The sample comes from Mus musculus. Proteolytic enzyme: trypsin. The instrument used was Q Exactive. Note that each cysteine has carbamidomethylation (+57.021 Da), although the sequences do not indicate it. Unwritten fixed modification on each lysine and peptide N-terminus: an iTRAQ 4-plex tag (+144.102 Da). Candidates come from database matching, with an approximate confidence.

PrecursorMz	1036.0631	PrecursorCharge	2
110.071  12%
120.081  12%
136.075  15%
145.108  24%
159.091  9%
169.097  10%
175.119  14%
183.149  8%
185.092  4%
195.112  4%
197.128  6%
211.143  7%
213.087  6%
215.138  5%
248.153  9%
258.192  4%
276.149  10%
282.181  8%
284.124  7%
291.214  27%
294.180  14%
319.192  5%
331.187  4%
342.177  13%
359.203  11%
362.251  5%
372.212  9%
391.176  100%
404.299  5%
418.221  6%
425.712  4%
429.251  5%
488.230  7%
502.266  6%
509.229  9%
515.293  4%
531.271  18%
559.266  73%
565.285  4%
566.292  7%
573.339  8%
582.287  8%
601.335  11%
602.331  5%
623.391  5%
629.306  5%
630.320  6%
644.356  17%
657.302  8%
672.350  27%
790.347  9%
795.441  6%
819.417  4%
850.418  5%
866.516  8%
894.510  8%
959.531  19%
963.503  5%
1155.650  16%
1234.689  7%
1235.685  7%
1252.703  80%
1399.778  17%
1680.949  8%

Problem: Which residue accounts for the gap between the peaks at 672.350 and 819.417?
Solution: A difference of 147.067 is observed; it matches phenylalanine (F), residue mass 147.068.

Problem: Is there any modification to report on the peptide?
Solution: Nope.

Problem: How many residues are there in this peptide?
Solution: Length: 18 residues.

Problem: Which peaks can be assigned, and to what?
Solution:
mz,ion
120.081,Imm-F
145.108,intact tag
169.097,int. PA
175.119,y1
183.149,int. PL-CO
185.092,int. PS
195.112,int. PP
197.128,int. PV
211.143,int. PL
213.087,int. DP
248.153,a1
276.149,b1
282.181,int. PAL
284.124,int. DPA
294.180,int. PPV
342.177,y3-NH3
359.203,y3
391.176,b2
429.251,int. PALF
488.230,b3
502.266,int. PLFSG
515.293,y5
531.271,a4
559.266,b4
601.335,int. PLFSGV
602.331,y6
644.356,a5
672.350,b5
819.417,b6
959.531,y9
1155.650,y11
1234.689,y12-H2O
1235.685,y12-NH3
1252.703,y12
1399.778,y13
1680.949,y16

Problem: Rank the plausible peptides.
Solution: MDPALFPPVPLFSGVPSR 0.99